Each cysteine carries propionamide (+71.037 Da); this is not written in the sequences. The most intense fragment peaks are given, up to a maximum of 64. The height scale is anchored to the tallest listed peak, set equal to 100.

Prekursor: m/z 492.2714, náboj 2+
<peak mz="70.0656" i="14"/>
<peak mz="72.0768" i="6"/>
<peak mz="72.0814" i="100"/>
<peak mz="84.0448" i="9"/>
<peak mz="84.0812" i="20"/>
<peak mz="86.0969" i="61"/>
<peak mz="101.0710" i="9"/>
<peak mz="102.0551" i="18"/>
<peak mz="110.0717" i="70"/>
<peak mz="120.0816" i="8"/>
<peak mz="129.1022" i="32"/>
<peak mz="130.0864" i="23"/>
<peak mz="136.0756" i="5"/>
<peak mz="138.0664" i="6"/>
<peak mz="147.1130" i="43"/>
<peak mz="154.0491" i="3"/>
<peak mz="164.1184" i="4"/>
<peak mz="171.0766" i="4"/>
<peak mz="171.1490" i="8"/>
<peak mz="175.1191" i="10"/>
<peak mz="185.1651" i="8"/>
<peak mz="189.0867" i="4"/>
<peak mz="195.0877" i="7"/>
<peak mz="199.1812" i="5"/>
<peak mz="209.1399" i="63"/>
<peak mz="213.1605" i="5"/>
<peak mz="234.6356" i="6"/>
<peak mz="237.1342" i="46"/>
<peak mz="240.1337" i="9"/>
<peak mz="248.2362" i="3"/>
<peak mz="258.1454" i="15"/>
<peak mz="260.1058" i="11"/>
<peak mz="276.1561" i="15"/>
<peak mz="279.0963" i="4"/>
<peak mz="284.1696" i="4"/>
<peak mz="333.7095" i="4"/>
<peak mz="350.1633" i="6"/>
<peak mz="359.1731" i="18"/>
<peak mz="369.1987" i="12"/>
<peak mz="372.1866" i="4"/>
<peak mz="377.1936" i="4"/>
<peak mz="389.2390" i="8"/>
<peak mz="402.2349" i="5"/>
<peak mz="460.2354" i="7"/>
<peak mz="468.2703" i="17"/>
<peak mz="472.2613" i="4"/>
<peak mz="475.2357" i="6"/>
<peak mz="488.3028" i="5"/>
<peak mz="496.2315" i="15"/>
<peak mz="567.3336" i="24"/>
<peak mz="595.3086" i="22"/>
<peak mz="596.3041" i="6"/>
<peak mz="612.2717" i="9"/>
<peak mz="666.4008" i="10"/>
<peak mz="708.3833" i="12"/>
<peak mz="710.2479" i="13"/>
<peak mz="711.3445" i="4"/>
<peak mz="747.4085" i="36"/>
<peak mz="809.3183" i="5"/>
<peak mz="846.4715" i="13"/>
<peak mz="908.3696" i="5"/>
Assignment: HVMQVLEK (0.99)
Theoretical neutral mass: 982.5270 Da | Explained intensity: 74% | Bond coverage: 6 of 7 | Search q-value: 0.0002 | Source protein: Required for meiotic nuclear division 1 homolog (RMND1, F1MS81) | Measured neutral mass: 982.528 Da
Matched peaks: imm V at 72.0814 | imm H at 110.0717 | a2 at 209.1399 | imm L/I at 86.0969 | b2 at 237.1342 | y1 at 147.1130 | y6 at 747.4085 | y1-H2O at 129.1022 | y1-NH3 at 130.0864 | b5 at 595.3086 | imm K-NH3 at 84.0812 | int(VMQ) at 359.1731 | imm E at 102.0551 | y2-H2O at 258.1454 | b4 at 496.2315 | y2 at 276.1561 | y7 at 846.4715 | b6 at 708.3833 | int(MQ) at 260.1058 | imm Q at 101.0710 | imm E-H2O at 84.0448 | int(VL-CO) at 185.1651 | y3 at 389.2390 | b3-H2O at 350.1633 | int(VL) at 213.1605 | y4 at 488.3028 | int(MQVL) at 472.2613

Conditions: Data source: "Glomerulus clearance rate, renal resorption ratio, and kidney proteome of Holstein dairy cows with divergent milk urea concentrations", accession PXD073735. Organism: Bos taurus. Recorded for this sample: strain: German Holstein; material: kidney cortex and medulla; medium: total mixed ration, 15% crude protein. Digestion was done with trypsin. For these measurements the instrument was Q Exactive HF.